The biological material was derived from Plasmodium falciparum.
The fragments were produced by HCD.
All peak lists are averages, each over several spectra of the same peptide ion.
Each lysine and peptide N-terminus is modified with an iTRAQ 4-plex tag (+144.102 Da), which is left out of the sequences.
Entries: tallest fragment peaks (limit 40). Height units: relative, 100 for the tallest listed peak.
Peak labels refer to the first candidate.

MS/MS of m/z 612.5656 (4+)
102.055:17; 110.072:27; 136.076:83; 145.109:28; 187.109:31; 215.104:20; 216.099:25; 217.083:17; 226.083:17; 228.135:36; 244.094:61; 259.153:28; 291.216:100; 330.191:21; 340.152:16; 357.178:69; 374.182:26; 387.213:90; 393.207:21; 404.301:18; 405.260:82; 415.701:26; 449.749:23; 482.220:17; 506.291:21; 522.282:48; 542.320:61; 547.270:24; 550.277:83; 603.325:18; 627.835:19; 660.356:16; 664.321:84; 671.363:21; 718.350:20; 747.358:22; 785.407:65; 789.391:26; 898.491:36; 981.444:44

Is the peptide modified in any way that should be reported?
The answer is no.

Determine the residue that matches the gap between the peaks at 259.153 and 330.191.
Gap of 71.038 observed, consistent with residue mass 71.037 for alanine (A).

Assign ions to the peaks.
102.06 → imm(E)
110.07 → imm(H)
136.08 → imm(Y)
145.11 → intact tag
187.11 → int DV-CO
215.10 → int DV
216.10 → int NT
217.08 → int TD
226.08 → int NE-H2O
228.14 → int LN
244.09 → int NE
259.15 → b1
291.22 → y1
330.19 → b2
357.18 → int LNE
387.21 → b3
393.21 → y5++
405.26 → y2
449.75 → y6++
506.29 → y7++
522.28 → a4
542.32 → y3
550.28 → b4
627.84 → y9++
664.32 → b5
671.36 → y4
747.36 → b6-H2O
785.41 → y5
898.49 → y6
981.44 → b8

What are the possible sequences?
NAGYNTTDVLNELINEHNK [high]

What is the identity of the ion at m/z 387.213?
The peak at m/z 387.213 is the ion b3, which here means the first 3 residues (NAG), charge 1+.

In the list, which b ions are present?
b1, b2, b3, b4, b5 and b8.

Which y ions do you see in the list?
y1, y2, y3, y4, y5, y6, y7 and y9.